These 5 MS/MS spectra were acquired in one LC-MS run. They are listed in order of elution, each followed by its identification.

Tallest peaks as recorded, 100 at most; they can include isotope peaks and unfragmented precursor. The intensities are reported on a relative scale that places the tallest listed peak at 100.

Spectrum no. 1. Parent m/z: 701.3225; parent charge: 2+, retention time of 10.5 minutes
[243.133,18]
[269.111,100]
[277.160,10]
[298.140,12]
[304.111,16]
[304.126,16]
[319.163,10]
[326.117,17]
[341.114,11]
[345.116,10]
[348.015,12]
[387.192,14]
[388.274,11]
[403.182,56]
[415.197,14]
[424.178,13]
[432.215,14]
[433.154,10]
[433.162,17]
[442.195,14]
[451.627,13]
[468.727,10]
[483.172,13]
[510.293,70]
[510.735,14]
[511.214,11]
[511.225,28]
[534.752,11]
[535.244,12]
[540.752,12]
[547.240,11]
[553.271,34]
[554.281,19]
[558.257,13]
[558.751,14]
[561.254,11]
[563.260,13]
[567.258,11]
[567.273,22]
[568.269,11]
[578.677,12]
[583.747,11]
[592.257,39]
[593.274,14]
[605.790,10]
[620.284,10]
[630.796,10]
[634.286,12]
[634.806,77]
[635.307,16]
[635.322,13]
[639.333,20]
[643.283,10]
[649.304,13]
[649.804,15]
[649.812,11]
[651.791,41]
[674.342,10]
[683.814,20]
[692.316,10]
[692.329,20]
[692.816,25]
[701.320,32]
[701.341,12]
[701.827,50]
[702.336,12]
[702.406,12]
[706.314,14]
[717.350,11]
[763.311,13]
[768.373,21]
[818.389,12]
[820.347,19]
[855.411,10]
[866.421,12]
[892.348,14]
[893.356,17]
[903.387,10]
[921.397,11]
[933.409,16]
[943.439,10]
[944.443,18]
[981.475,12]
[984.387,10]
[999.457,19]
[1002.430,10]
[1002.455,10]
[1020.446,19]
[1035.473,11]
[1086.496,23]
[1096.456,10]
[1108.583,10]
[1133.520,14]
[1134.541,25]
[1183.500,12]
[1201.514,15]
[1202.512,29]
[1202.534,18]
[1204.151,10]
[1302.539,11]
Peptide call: VTDSGSSEEKLYS
Match confidence: 99%
Modified residues: none
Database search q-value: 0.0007
Protein: Osteopontin (Spp1, P10923)
Position in protein: 21-33
Explained peaks:
269.111	y2
510.293	y4
403.182	b4
701.827	precursor++ 13C
651.791	y12++
592.257	y11-H2O++
701.320	precursor++
692.816	precursor-NH3++
1086.496	y10
567.273	b11++
768.373	y6
639.333	y5
999.457	y9
1020.446	b10
1201.514	y11
510.735	b10++
442.195	b5-H2O
1133.520	b11
892.348	b9
558.751	b11-NH3++
763.311	b8
558.257	b11-H2O++
535.244	y10-NH3++
298.140	b3-H2O
1183.500	y11-H2O
547.240	b6
534.752	y10-H2O++
433.154	internal SSEE
692.316	precursor-H2O++
1002.430	b10-H2O
643.283	y12-NH3++
855.411	y7

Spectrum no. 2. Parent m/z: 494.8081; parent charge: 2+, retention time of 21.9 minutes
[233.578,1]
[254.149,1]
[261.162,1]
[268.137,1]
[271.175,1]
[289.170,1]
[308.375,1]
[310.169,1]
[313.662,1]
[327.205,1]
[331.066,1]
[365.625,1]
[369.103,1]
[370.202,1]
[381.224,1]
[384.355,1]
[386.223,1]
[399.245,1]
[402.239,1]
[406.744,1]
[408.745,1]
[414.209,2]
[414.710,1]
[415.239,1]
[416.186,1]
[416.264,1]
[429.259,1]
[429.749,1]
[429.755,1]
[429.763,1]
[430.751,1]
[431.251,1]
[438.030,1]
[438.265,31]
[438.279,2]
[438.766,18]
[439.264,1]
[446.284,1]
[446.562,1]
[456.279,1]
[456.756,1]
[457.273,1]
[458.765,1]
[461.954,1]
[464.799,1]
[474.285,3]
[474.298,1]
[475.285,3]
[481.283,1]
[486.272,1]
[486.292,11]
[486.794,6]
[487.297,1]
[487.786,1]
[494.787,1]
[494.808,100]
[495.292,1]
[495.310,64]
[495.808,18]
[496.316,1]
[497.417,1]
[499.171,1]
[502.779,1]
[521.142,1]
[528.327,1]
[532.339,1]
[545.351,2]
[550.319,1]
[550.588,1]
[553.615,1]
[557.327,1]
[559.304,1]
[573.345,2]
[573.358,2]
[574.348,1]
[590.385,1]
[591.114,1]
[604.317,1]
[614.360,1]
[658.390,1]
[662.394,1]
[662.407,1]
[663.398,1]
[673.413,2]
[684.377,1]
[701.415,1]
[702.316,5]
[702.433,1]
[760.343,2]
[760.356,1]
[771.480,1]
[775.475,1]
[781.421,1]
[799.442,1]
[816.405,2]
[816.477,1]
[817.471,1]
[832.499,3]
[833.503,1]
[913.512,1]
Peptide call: RGLFVQRL
Match confidence: 98%
Modified residues: none
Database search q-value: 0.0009
Protein: Interferon regulatory factor 9 (Irf9, Q61179)
Position in protein: 280-287
Explained peaks:
494.808	precursor++
495.310	precursor++ 13C
495.808	precursor++ 13C2
486.292	precursor-NH3++
486.794	precursor-NH3++ 13C
474.285	b4
832.499	y7
673.413	a6
573.345	b5
416.264	y3
662.394	y5
429.259	b7++
487.297	precursor-NH3++ 13C2
833.503	y7 13C
271.175	y2-NH3
456.279	b4-H2O
429.763	b7++ 13C
574.348	b5 13C
701.415	b6
446.284	a4
663.398	y5 13C
775.475	y6
684.377	b6-NH3

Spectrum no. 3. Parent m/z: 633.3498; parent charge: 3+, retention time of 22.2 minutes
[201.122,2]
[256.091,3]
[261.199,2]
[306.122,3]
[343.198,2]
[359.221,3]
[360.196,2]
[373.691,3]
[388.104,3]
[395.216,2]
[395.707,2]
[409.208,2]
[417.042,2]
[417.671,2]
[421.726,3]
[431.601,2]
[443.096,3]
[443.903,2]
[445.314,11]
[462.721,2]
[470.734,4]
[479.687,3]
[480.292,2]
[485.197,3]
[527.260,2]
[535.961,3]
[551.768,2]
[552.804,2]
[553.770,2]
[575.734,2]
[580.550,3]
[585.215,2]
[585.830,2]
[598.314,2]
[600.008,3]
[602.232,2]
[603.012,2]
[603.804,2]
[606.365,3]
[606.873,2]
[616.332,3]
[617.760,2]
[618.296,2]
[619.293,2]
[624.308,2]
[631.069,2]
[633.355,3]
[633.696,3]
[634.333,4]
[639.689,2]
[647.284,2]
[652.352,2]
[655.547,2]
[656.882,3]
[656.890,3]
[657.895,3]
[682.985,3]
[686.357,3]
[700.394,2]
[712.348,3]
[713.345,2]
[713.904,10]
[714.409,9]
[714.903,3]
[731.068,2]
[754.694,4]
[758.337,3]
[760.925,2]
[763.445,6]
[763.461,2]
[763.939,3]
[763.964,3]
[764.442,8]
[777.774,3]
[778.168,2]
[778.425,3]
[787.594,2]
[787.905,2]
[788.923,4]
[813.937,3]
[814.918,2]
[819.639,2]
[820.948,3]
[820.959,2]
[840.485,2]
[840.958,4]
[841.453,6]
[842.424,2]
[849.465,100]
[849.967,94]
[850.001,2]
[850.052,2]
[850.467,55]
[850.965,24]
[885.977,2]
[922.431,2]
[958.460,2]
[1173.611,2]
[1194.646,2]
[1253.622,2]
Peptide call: TVGDVNTDRPGLLDLKGK
Match confidence: 99%
Modified residues: none
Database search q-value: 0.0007
Protein: Acyl-CoA-binding protein (Dbi, P31786)
Position in protein: 36-53
Explained peaks:
849.465	y16++
849.967	y16++ 13C
850.467	y16++ 13C2
850.965	y16++ 13C3
445.314	y4
713.904	y13++
714.409	y13++ 13C
841.453	y16-NH3++ 13C
763.445	y14++
840.958	y16-NH3++
470.734	b9-H2O++
820.948	y15++
606.365	y11++
656.882	y12++
201.122	b2
958.460	b9

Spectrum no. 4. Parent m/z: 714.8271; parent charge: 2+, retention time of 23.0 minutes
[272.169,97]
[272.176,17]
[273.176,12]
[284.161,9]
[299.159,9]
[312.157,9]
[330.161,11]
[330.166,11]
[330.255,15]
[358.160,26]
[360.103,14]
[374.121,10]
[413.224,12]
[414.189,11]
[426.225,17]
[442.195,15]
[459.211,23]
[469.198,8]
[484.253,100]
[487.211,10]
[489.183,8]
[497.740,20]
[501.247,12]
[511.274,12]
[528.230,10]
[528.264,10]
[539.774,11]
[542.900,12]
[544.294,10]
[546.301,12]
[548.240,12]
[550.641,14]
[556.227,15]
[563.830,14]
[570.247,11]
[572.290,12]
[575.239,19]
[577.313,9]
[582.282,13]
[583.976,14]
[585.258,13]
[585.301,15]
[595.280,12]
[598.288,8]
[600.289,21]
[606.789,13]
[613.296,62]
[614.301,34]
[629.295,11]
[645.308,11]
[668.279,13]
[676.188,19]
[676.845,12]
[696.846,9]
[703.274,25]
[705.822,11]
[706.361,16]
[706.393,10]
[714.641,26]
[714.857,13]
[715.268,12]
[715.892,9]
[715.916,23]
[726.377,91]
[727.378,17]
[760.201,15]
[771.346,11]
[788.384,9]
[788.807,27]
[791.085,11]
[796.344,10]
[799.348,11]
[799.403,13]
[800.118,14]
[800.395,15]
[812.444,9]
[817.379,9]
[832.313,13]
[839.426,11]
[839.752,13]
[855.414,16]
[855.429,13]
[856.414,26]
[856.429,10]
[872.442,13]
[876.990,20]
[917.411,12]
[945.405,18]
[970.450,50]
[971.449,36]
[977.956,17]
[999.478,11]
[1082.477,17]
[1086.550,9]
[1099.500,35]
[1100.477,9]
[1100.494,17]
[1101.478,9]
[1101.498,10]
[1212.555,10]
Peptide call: TDLEDELEPDPR
Match confidence: 99%
Modified residues: none
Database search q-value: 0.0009
Protein: Vitamin K-dependent protein C (Proc, P33587)
Position in protein: 200-211
Explained peaks:
484.253	y4
272.169	y2
726.377	y6
613.296	y5
970.450	y8
971.449	y8 13C
1099.500	y9
614.301	y5 13C
358.160	internal DLE
703.274	b6
459.211	b4
945.405	b8
727.378	y6 13C
1100.494	y9 13C
1082.477	y9-NH3
855.414	y7
556.227	b5-H2O
606.789	y10++
595.280	y5-H2O
917.411	a8
330.166	b3
705.822	precursor-H2O++
1212.555	y10
1101.498	y9 13C2
374.121	internal EDE
312.157	b3-H2O
598.288	y10-NH3++

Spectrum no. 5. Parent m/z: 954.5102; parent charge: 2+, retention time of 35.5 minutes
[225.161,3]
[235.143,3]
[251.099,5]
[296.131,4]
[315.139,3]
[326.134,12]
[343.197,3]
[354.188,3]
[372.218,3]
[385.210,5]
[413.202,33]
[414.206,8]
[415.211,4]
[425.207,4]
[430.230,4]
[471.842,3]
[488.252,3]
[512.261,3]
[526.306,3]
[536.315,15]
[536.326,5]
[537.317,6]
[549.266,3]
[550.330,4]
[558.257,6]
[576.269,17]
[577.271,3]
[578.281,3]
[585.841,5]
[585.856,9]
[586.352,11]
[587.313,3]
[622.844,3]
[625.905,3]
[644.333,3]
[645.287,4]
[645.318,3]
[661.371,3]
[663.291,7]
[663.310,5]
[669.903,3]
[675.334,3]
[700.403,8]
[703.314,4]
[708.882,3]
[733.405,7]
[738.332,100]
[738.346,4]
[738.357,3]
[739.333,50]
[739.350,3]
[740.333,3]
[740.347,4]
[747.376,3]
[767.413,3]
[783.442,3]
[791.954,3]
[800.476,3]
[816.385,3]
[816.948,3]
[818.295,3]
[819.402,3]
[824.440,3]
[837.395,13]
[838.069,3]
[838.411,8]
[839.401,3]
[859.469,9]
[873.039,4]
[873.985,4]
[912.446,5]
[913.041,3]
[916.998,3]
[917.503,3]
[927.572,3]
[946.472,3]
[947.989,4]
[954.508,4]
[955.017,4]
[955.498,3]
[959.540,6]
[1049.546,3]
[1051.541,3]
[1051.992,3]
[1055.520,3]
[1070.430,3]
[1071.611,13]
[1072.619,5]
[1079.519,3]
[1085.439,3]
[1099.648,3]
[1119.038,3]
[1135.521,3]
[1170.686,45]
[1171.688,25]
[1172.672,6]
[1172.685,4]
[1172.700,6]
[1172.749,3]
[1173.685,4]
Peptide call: ATAKPQYVVLVPSEVYSG
Match confidence: 90%
Modified residues: none
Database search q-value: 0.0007
Explained peaks:
738.332	y7
739.333	y7 13C
1170.686	b11
413.202	internal VPSE
1171.688	b11 13C
576.269	internal PSEVY
536.315	b10++
1071.611	b10
837.395	y8
326.134	y3
859.469	b8
414.206	internal VPSE 13C
700.403	internal PQYVVL
733.405	b14-H2O++
1172.700	b11 13C2
1072.619	b10 13C
585.841	b11++
954.508	precursor++
425.207	y4
415.211	internal VPSE 13C2
1172.685	b11 13C2
955.017	precursor++ 13C
1173.685	b11 13C3
577.271	internal PSEVY 13C
783.442	b15-NH3++
791.954	b15++
917.503	b17++ 13C
740.333	y7 13C2
372.218	b4
819.402	y8-H2O
916.998	b17++
488.252	internal PQYV
1049.546	y10
824.440	y15-NH3++

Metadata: Material from Mus musculus was analysed. Protease treatment was omitted before the peptides were measured. Which instrument? timsTOF HT.